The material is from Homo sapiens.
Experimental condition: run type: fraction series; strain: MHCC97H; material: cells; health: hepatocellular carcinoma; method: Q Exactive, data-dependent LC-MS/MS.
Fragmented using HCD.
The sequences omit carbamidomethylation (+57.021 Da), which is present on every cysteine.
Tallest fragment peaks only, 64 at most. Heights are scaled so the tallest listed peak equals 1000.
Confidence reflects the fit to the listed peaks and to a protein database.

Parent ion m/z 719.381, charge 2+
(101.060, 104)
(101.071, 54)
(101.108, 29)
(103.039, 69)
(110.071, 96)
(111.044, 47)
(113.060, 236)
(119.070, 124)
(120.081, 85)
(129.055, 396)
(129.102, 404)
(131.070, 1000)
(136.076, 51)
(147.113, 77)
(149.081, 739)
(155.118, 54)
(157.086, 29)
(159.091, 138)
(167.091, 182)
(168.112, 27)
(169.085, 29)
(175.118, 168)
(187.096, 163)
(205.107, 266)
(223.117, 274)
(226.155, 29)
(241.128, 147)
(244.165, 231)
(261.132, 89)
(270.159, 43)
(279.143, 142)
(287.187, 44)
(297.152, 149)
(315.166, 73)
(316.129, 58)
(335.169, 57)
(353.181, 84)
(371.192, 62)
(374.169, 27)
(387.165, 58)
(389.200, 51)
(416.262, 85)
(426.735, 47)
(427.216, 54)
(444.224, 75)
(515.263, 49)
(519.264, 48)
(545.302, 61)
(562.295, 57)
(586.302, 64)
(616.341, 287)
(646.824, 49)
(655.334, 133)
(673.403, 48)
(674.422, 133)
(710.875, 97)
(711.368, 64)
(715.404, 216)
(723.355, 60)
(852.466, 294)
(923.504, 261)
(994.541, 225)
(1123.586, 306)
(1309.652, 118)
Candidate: KWEAAHVAEQLR (high, 99%)
Modifications: none; Calculated mass: 1436.7524 Da; Share of listed intensity explained: 36%; Bonds covered: 10 of 11; Precursor neutral mass: 1436.747 Da; Residues the ladder does not order: Q10-L11
What each peak is: 175.118 -> y1 +R, 416.262 -> y3 +QL, 545.302 -> y4 +E, 616.341 -> y5 +A, 715.404 -> y6 +V, 852.466 -> y7 +H, 426.735 -> y7++, 923.504 -> y8 +A, 994.541 -> y9 +A, 1123.586 -> y10 +E, 562.295 -> y10++, 1309.652 -> y11 +W, 655.334 -> y11++, 444.224 -> b3 +KWE, 515.263 -> b4 +A, 586.302 -> b5 +A, 723.355 -> b6 +H, 646.824 -> y11-NH3++, 353.181 -> b6-H2O++, 101.108 -> a1, 287.187 -> a2, 710.875 -> prec-NH3++, 371.192 -> internal EQL, 387.165 -> internal WEA, 101.071 -> Imm-Q, 110.071 -> Imm-H, 159.091 -> Imm-W